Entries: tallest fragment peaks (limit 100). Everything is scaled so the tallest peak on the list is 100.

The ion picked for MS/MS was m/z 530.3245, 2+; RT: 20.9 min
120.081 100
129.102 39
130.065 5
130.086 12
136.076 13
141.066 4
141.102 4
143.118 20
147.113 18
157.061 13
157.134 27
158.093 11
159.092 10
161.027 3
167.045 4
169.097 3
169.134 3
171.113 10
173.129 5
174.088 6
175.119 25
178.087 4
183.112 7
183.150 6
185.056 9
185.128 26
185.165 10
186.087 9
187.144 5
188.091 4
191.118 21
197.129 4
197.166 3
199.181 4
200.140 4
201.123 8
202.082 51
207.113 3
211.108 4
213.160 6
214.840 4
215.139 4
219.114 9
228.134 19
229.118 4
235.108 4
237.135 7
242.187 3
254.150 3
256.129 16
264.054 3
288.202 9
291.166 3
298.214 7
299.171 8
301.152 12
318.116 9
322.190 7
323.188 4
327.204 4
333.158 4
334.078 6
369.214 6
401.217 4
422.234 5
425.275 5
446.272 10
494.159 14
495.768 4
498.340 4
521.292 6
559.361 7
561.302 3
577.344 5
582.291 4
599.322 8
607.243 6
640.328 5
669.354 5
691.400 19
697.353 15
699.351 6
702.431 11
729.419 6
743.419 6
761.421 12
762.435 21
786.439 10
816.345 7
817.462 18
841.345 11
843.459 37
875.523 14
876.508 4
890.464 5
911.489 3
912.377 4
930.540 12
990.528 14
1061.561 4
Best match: ALLAGLSSSLK
Reliability: highly likely, 90%
Precursor error: +0.8 ppm
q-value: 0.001
Residues whose order the peaks leave open: A1-L2, G5-L6, S7-L10
Ions assigned: y1 147.113; y5 521.292; y7 691.400; y8 762.435; y9 875.523; b2 185.128; b3 298.214; y1-H2O 129.102; y1-NH3 130.086; y2-H2O 242.187; a2 157.134

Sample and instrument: The protease used was trypsin. Precursors were fragmented using HCD; instrument: Q Exactive HF.